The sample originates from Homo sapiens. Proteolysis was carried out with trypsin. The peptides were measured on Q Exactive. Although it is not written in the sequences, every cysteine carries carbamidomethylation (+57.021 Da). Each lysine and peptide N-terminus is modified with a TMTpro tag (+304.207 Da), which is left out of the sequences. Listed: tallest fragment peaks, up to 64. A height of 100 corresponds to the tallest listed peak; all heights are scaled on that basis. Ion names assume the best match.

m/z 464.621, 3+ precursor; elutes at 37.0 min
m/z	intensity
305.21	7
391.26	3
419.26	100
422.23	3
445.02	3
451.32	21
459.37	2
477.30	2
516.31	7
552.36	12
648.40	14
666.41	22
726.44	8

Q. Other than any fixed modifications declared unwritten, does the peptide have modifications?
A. No, none to report.

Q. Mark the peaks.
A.
- intact tag, 305.21
- a1, 391.26
- b1, 419.26
- y1, 451.32
- b2, 516.31
- y3-H2O, 648.40
- y3, 666.41
- b4, 726.44

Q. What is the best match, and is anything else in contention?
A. NPPINTK, 99%